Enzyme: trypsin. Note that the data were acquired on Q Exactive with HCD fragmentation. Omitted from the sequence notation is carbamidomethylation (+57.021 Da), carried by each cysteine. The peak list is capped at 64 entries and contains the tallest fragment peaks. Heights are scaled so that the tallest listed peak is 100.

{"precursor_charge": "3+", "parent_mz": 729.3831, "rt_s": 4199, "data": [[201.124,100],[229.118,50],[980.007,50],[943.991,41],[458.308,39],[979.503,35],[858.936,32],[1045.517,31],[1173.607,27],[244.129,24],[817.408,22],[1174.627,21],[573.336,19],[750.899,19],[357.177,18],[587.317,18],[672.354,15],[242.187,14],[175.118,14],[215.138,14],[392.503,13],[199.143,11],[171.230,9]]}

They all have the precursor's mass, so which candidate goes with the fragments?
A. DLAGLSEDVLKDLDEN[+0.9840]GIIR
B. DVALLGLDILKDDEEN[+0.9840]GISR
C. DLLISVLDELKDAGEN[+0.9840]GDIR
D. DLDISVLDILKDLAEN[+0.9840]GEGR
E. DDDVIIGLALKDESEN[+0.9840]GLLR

A, namely DLAGLSEDVLKDLDEN[+0.9840]GIIR. Tally of matched b and y ions: 12 for A, 1 for B, 3 for C, 3 for D and 3 for E.

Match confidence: 0.99
Explained peaks: 175.12 -> y1; 458.31 -> y4; 573.34 -> y5; 817.41 -> y7; 1045.52 -> y9; 1173.61 -> y10; 750.90 -> y13^2; 858.94 -> y15^2; 943.99 -> y17^2; 979.50 -> y18^2; 229.12 -> b2; 357.18 -> b4; 201.12 -> a2; 242.19 -> internal LK; 244.13 -> internal KD; 980.01 -> y18^2 iso1